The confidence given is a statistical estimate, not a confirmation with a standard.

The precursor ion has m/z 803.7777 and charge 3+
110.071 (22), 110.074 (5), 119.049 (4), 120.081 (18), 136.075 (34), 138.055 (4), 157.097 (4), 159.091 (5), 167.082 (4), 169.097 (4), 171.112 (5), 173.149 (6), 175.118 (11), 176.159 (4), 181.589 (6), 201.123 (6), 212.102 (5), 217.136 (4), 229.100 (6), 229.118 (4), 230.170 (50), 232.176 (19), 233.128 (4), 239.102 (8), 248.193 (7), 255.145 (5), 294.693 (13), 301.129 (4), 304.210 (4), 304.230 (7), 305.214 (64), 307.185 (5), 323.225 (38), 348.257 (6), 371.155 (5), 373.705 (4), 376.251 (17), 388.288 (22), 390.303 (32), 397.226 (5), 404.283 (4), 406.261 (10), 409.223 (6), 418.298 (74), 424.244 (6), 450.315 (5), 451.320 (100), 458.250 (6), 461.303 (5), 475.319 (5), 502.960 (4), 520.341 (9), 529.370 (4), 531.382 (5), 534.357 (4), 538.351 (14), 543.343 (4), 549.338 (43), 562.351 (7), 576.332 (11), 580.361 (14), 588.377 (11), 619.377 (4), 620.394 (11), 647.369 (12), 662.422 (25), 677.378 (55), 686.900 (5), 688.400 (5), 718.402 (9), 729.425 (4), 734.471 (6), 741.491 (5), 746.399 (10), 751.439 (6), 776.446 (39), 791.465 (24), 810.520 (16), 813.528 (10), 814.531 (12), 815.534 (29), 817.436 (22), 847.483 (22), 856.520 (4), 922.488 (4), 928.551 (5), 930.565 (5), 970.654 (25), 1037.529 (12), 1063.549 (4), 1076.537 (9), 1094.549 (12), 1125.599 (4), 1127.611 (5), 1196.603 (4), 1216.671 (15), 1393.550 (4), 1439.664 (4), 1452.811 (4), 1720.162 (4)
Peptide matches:
#1 (+304.21)-LMIEMDGTEN(+0.98)K(+304.21)SK(+304.21) [99%]
Modifications: a TMTpro tag on the N-terminus, deamidation on N10, a TMTpro tag on K11 and a TMTpro tag on K13 | Molecular formula: C85[13C]21H180N18[15N]6O33S2 | Monoisotopic mass: 2408.3113 Da | Matched intensity: 40% | Bonds covered: 10 of 12 | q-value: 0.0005
Assigned peaks: 305.214 -> whole tag, 390.303 -> a1, 418.298 -> b1, 451.320 -> y1, 520.341 -> y2-H2O, 538.351 -> y2, 543.343 -> y4(2+), 549.338 -> b2, 662.422 -> b3, 677.378 -> int. EN(+0.98)K(+304.21), 686.900 -> y7(2+), 791.465 -> b4, 970.654 -> y3, 1037.529 -> b6, 1076.537 -> b7-H2O, 1094.549 -> b7, 1439.664 -> b10

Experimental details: The sample originates from Mus musculus. Proteolysis: trypsin. Instrument used: Orbitrap Fusion Lumos.